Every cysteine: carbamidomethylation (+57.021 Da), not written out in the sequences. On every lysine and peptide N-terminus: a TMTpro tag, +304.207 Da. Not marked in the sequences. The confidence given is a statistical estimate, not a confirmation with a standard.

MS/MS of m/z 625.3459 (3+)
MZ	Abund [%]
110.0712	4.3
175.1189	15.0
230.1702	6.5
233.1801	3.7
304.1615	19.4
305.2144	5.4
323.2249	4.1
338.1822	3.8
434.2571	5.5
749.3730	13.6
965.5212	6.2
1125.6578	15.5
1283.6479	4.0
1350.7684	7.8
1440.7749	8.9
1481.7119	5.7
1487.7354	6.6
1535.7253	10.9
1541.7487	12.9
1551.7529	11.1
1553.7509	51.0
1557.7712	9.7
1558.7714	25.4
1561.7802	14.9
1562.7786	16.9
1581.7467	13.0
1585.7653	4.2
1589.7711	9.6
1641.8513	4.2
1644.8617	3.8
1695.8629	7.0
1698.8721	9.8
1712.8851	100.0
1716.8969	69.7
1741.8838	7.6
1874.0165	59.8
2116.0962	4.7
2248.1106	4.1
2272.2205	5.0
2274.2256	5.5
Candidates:
* EMQKPQWYR (confidence 0.90)
Modified residues: only the fixed ones
Explained intensity: 23%
Bonds covered: 5 of 8
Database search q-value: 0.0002
Organism: Rattus norvegicus
Assigned peaks: 175.1189: y1, 305.2144: cleaved tag, 338.1822: y2, 434.2571: b1, 749.3730: y5, 1125.6578: b4, 1350.7684: b6, 1440.7749: y8, 1874.0165: p

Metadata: The origin of the sample is Rattus norvegicus. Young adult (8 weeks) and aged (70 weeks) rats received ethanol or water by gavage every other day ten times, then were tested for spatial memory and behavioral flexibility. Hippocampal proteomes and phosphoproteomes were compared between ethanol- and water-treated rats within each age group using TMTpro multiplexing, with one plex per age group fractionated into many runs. Recorded for this sample: material: hippocampus; time: aged (70 weeks old at start); tmt mix: ethanol gavage and water gavage rats; fraction: 11. Peptides were generated by digestion with trypsin. Instrument used: Q Exactive HF.